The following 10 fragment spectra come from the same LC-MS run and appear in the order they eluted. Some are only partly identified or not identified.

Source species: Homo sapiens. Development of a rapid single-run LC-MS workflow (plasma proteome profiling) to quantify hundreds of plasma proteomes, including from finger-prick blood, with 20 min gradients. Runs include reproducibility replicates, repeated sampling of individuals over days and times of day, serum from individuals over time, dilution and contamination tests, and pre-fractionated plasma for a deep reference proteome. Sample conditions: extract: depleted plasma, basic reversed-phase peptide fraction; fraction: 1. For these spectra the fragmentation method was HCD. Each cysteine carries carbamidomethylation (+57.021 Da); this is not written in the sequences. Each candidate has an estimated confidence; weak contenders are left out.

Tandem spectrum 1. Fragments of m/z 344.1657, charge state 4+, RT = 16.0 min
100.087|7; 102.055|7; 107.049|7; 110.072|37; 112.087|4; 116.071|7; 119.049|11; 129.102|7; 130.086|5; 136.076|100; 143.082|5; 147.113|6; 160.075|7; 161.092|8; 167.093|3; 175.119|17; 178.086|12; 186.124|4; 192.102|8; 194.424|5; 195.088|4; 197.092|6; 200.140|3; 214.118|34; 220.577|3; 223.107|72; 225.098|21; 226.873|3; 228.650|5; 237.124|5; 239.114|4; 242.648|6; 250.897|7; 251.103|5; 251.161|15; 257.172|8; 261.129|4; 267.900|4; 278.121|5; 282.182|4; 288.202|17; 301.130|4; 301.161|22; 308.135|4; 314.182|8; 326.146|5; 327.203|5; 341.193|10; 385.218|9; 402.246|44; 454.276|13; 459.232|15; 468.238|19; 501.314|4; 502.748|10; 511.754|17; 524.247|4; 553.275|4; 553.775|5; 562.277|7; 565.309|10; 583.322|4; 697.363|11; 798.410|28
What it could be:
- SYTSHTNEIHKG (confidence 0.99)
Theoretical neutral mass: 1372.6371 Da
Precursor error: -2.5 ppm
Intensity explained: 54%
Cleavages seen: 8 of 11
Protein's organism: Homo sapiens
Precursor neutral mass: 1372.634 Da
What each peak is:
341.193 → y3
454.276 → y4
583.322 → y5
697.363 → y6
798.410 → y7
468.238 → y8(2+)
511.754 → y9(2+)
562.277 → y10(2+)
251.103 → b2
186.124 → y2-H2O
565.309 → y5-H2O
459.232 → y8-H2O(2+)
502.748 → y9-H2O(2+)
553.275 → y10-H2O(2+)
223.107 → a2
225.098 → int SH
239.114 → int HT
308.135 → int TSH-H2O
326.146 → int TSH
102.055 → immonium E
110.072 → immonium H
136.076 → immonium Y
553.775 → y10-H2O(2+)+i

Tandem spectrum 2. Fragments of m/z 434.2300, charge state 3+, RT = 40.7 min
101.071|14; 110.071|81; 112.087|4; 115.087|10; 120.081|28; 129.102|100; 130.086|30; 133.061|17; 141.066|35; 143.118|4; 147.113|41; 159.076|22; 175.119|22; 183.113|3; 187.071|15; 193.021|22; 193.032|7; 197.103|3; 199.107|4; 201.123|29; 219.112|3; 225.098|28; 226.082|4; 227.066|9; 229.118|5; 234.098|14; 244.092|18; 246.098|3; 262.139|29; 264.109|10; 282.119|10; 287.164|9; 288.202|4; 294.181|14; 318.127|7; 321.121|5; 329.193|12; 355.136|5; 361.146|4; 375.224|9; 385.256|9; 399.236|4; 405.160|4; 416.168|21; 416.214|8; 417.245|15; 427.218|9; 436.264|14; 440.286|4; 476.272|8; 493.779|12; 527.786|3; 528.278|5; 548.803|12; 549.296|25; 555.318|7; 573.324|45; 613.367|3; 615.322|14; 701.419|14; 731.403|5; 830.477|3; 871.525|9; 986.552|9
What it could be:
- ADQDGLKPTIDK (confidence 0.99)
Theoretical neutral mass: 1299.6670 Da
Precursor error: +0.9 ppm
Intensity explained: 47%
Cleavages seen: 10 of 11
Protein's organism: Homo sapiens
Precursor neutral mass: 1299.668 Da
What each peak is:
147.113 → y1
262.139 → y2
375.224 → y3
476.272 → y4
573.324 → y5
287.164 → y5(2+)
701.419 → y6
871.525 → y8
436.264 → y8(2+)
986.552 → y9
493.779 → y9(2+)
615.322 → y11(2+)
187.071 → b2
129.102 → y1-H2O
130.086 → y1-NH3
555.318 → y5-H2O
548.803 → y10-H2O(2+)
549.296 → y10-NH3(2+)
159.076 → a2
427.218 → int PTID
440.286 → int LKPT
101.071 → immonium Q

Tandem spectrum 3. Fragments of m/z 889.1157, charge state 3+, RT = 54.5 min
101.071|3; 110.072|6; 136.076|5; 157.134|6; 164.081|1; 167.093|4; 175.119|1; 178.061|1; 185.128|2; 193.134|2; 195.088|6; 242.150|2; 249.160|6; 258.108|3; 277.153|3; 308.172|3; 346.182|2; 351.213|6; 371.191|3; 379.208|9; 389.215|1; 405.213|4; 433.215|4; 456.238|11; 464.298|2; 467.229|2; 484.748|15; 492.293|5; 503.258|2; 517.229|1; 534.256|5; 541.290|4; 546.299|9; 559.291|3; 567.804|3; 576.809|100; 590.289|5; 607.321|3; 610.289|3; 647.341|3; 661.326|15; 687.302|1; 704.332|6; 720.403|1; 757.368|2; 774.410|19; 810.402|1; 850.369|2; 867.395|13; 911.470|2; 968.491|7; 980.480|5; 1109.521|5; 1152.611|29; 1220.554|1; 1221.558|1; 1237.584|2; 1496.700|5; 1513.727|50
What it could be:
- (+42.01)-SILTHDSSIRYLQEIYNSNNQK (confidence 0.90)
Theoretical neutral mass: 2664.3144 Da
Precursor error: +4.1 ppm
Intensity explained: 65%
Cleavages seen: 9 of 21
Protein's organism: Homo sapiens
Precursor neutral mass: 2664.325 Da
What each peak is:
389.215 → y3
503.258 → y4
590.289 → y5
704.332 → y6
867.395 → y7
980.480 → y8
1109.521 → y9
1237.584 → y10
1513.727 → y12
757.368 → y12(2+)
1152.611 → b10
576.809 → b10(2+)
687.302 → y6-NH3
850.369 → y7-NH3
1220.554 → y10-NH3
610.289 → y10-H2O(2+)
1496.700 → y12-NH3
567.804 → b10-H2O(2+)
242.150 → int LQ
249.160 → int YL-CO
258.108 → int QE
277.153 → int YL
371.191 → int LQE
405.213 → int YLQ
534.256 → int YLQE
101.071 → immonium Q
110.072 → immonium H
136.076 → immonium Y
1221.558 → y10-NH3+i

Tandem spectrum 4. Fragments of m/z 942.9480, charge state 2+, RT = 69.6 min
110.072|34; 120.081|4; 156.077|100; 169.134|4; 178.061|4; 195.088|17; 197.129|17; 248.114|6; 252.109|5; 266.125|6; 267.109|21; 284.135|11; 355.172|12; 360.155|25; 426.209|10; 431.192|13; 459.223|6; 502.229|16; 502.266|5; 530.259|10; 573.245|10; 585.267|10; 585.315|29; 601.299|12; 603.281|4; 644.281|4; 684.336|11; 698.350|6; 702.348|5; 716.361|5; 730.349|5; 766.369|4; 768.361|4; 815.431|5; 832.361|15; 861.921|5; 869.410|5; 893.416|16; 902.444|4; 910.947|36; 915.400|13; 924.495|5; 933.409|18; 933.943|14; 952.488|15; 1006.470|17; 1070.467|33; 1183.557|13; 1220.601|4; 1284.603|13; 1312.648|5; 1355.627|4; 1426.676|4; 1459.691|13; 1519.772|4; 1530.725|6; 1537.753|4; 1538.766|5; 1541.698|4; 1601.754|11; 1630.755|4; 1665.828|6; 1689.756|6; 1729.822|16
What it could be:
- VPFDAATLHTSTAM(+15.99)AAQH (confidence 0.99)
Theoretical neutral mass: 1883.8836 Da
Precursor error: -1.1 ppm
Intensity explained: 85%
Cleavages seen: 16 of 17
Protein's organism: Homo sapiens
Precursor neutral mass: 1883.881 Da
What each peak is:
156.077 → y1
284.135 → y2
355.172 → y3
426.209 → y4
573.245 → y5
644.281 → y6
832.361 → y8
933.409 → y9
1070.467 → y10
1183.557 → y11
1284.603 → y12
1355.627 → y13
1426.676 → y14
1541.698 → y15
893.416 → y17(2+)
197.129 → b2
459.223 → b4
530.259 → b5
601.299 → b6
702.348 → b7
815.431 → b8
952.488 → b9
1312.648 → b13
1459.691 → b14
730.349 → b14(2+)
1530.725 → b15
1601.754 → b16
1729.822 → b17
266.125 → y2-H2O
267.109 → y2-NH3
768.361 → y8-CH4SO
869.410 → y9-CH4SO
915.400 → y9-H2O
1006.470 → y10-CH4SO
1220.601 → y12-CH4SO
684.336 → b7-H2O
1665.828 → b17-CH4SO
169.134 → a2
502.266 → a5
924.495 → a9
910.947 → p-CH4SO(2+)
933.943 → p-H2O(2+)
360.155 → int PFD
431.192 → int PFDA
502.229 → int PFDAA
603.281 → int PFDAAT
110.072 → immonium H
120.081 → immonium F

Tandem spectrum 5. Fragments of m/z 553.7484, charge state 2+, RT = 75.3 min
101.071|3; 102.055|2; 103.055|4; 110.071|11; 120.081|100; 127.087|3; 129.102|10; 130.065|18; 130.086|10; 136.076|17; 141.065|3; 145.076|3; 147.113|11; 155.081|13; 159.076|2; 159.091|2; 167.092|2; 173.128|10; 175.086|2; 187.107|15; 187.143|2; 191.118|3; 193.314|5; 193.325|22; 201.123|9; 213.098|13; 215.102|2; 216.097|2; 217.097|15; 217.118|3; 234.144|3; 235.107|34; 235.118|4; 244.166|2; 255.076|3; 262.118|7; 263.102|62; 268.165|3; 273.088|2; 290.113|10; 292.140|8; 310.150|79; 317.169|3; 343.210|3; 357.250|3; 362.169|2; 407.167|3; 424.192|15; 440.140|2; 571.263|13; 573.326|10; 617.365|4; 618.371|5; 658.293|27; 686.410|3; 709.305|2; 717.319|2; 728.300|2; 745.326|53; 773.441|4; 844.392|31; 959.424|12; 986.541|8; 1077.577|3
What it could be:
- FDVSSFNPHG (confidence 0.99)
Theoretical neutral mass: 1105.4829 Da
Precursor error: -0.6 ppm
Intensity explained: 66%
Cleavages seen: 8 of 9
Protein's organism: Homo sapiens
Precursor neutral mass: 1105.482 Da
What each peak is:
213.098 → y2
310.150 → y3
424.192 → y4
571.263 → y5
658.293 → y6
745.326 → y7
844.392 → y8
959.424 → y9
263.102 → b2
362.169 → b3
292.140 → y3-H2O
407.167 → y4-NH3
728.300 → y7-NH3
235.107 → a2
187.107 → int VS
215.102 → int DV
235.118 → int PH
262.118 → int FN
110.071 → immonium H
120.081 → immonium F

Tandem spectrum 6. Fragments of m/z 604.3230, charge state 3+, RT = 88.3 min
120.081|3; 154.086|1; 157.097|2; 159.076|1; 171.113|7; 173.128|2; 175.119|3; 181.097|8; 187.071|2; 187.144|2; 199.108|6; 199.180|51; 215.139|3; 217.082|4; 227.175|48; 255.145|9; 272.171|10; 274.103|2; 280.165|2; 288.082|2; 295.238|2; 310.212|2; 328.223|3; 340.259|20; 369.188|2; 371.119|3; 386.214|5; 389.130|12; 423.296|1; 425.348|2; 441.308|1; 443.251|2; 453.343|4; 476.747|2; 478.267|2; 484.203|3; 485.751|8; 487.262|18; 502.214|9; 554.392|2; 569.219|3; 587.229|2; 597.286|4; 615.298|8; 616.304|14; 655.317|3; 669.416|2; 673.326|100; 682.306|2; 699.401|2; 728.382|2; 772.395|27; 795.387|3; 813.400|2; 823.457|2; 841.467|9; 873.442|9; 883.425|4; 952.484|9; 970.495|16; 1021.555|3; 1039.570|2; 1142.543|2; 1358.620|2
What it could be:
- IILLTDGDPTVGETNPR (confidence 0.99)
Theoretical neutral mass: 1809.9472 Da
Precursor error: -0.0 ppm
Intensity explained: 88%
Cleavages seen: 14 of 16
Protein's organism: Homo sapiens
Precursor neutral mass: 1809.947 Da
What each peak is:
175.119 → y1
272.171 → y2
386.214 → y3
487.262 → y4
616.304 → y5
673.326 → y6
772.395 → y7
873.442 → y8
970.495 → y9
485.751 → y9(2+)
1142.543 → y11
1358.620 → y13
227.175 → b2
340.259 → b3
453.343 → b4
554.392 → b5
669.416 → b6
841.467 → b8
1039.570 → b10
255.145 → y2-NH3
369.188 → y3-NH3
655.317 → y6-H2O
952.484 → y9-H2O
476.747 → y9-H2O(2+)
823.457 → b8-H2O
1021.555 → b10-H2O
199.180 → a2
425.348 → a4
157.097 → int VG
159.076 → int GE-CO
171.113 → int PT-CO
181.097 → int PT-H2O
187.071 → int GE
187.144 → int LT-CO
199.108 → int PT
215.139 → int LT
217.082 → int TD
274.103 → int TDG
288.082 → int DGD
310.212 → int LLT-H2O
328.223 → int LLT
389.130 → int TDGD
441.308 → int ILLT
443.251 → int LLTD

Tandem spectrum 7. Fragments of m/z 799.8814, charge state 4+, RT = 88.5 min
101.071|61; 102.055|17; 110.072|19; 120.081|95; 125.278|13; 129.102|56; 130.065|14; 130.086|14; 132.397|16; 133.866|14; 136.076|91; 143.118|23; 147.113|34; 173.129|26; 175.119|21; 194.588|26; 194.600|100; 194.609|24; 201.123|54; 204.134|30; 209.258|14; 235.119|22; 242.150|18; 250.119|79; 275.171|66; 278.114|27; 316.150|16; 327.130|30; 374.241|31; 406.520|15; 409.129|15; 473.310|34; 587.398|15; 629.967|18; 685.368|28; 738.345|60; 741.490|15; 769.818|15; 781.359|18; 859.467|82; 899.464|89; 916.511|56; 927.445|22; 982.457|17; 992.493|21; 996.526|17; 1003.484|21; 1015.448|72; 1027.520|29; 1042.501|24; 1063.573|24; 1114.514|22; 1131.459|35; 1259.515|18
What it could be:
- NYPHTSVTDVTQNN(+0.98)FHNYFGGSEIVVAGK (confidence 0.30)
- NYPHTSVTDVTQNNFHN(+0.98)YFGGSEIVVAGK (confidence 0.25)
- NYPHTSVTDVTQN(+0.98)NFHNYFGGSEIVVAGK (confidence 0.25)
The site of the modification is ambiguous.
Protein's organism: Homo sapiens
Precursor neutral mass: 3195.496 Da
What each peak is, taking the likeliest candidate:
147.113 → y1
204.134 → y2
275.171 → y3
374.241 → y4
473.310 → y5
916.511 → y10
1063.573 → y11
927.445 → y17(2+)
278.114 → b2
1015.448 → b9
1114.514 → b10
129.102 → y1-H2O
130.086 → y1-NH3
781.359 → b7-H2O
250.119 → a2
173.129 → int VT-CO
201.123 → int VT
235.119 → int PH
316.150 → int VTD
101.071 → immonium Q
102.055 → immonium E
110.072 → immonium H
120.081 → immonium F
136.076 → immonium Y

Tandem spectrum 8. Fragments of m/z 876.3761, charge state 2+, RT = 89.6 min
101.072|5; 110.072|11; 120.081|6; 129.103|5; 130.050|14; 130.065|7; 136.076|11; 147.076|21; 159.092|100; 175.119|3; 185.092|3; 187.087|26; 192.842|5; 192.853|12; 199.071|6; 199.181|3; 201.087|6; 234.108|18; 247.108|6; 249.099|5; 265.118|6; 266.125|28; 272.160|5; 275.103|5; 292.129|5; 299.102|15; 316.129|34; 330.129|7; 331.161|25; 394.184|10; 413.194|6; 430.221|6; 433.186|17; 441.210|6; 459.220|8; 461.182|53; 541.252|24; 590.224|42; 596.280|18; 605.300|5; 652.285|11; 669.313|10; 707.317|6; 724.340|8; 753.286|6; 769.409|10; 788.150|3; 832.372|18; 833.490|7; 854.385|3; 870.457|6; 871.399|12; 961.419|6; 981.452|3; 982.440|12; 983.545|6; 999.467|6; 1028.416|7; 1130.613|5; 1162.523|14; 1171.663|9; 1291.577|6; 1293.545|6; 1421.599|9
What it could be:
- (-17.03)-QYWEYQFQHQPSQ (confidence 0.99)
Theoretical neutral mass: 1750.7376 Da
Precursor error: +0.0 ppm
Intensity explained: 73%
Cleavages seen: 11 of 12
Protein's organism: Homo sapiens
Precursor neutral mass: 1750.738 Da
What each peak is:
147.076 → y1
234.108 → y2
331.161 → y3
459.220 → y4
596.280 → y5
724.340 → y6
871.399 → y7
999.467 → y8
1162.523 → y9
1291.577 → y10
275.103 → b2
461.182 → b3
590.224 → b4
753.286 → b5
1028.416 → b7
1293.545 → b9
1421.599 → b10
130.050 → y1-NH3
441.210 → y4-H2O
707.317 → y6-NH3
854.385 → y7-NH3
981.452 → y8-H2O
982.440 → y8-NH3
247.108 → a2
433.186 → a3
185.092 → int PS
266.125 → int QH
292.129 → int YQ
316.129 → int WE
394.184 → int QHQ
413.194 → int FQH
541.252 → int QFQH
101.072 → immonium Q
110.072 → immonium H
120.081 → immonium F
136.076 → immonium Y
159.092 → immonium W

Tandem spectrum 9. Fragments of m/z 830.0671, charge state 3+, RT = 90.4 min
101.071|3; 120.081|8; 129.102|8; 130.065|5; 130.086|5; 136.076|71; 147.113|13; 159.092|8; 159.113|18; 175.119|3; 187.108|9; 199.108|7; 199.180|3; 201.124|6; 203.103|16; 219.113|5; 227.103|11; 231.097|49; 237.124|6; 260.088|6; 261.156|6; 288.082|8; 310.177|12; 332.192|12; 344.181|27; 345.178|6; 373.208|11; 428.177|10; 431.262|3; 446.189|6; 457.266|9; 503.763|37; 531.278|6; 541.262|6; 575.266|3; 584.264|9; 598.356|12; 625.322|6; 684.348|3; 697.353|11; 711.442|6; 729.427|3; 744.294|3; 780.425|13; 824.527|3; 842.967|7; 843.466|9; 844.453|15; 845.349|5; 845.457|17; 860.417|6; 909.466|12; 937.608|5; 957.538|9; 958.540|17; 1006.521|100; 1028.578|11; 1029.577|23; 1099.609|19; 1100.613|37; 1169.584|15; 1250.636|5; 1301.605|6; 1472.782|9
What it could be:
- TEILTGSWSDQTYPEGTQAIYK (confidence 0.90)
Theoretical neutral mass: 2487.1805 Da
Precursor error: -0.4 ppm
Intensity explained: 53%
Cleavages seen: 9 of 21
Protein's organism: Homo sapiens
Precursor neutral mass: 2487.179 Da
What each peak is:
147.113 → y1
310.177 → y2
780.425 → y7
909.466 → y8
1006.521 → y9
503.763 → y9(2+)
1169.584 → y10
231.097 → b2
344.181 → b3
457.266 → b4
129.102 → y1-H2O
130.086 → y1-NH3
1301.605 → b12-H2O
203.103 → a2
199.108 → int PE-CO
227.103 → int PE
584.264 → int PEGTQA
101.071 → immonium Q
136.076 → immonium Y
159.092 → immonium W

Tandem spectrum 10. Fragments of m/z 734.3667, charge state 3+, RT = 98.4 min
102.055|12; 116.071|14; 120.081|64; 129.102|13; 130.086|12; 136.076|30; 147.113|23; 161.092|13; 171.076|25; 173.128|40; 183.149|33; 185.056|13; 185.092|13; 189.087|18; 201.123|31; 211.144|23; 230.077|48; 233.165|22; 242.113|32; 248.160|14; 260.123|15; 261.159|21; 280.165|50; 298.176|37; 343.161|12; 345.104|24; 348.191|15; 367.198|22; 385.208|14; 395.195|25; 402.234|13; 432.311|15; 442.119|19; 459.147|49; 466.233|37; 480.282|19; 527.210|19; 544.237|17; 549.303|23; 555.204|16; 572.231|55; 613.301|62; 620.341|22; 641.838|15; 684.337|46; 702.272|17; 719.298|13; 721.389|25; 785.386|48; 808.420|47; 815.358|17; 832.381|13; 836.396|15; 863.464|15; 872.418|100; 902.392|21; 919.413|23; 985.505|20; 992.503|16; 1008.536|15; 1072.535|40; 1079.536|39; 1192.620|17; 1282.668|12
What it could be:
- DNDNIFLSPLSISTAFAM(+15.99)TK (confidence 0.99)
Theoretical neutral mass: 2200.0722 Da
Precursor error: +2.8 ppm
Intensity explained: 87%
Cleavages seen: 17 of 19
Protein's organism: Homo sapiens
Precursor neutral mass: 2200.078 Da
What each peak is:
147.113 → y1
248.160 → y2
395.195 → y3
466.233 → y4
613.301 → y5
684.337 → y6
785.386 → y7
872.418 → y8
985.505 → y9
1072.535 → y10
1282.668 → y12
641.838 → y12(2+)
230.077 → b2
345.104 → b3
459.147 → b4
572.231 → b5
719.298 → b6
832.381 → b7
919.413 → b8
129.102 → y1-H2O
130.086 → y1-NH3
116.071 → y2-NH3(2+)
402.234 → y4-CH4SO
549.303 → y5-CH4SO
620.341 → y6-CH4SO
721.389 → y7-CH4SO
808.420 → y8-CH4SO
1008.536 → y10-CH4SO
863.464 → y16-NH3(2+)
442.119 → b4-NH3
555.204 → b5-NH3
702.272 → b6-NH3
815.358 → b7-NH3
902.392 → b8-NH3
544.237 → a5
161.092 → int ST-CO
171.076 → int ST-H2O
173.128 → int LS-CO
183.149 → int PL-CO
185.092 → int SP
189.087 → int ST
201.123 → int LS
211.144 → int PL
233.165 → int IF-CO
242.113 → int STA-H2O
260.123 → int STA
261.159 → int IF
280.165 → int LSP-H2O
298.176 → int LSP
343.161 → int DNI
348.191 → int FLS
385.208 → int SPLS
120.081 → immonium F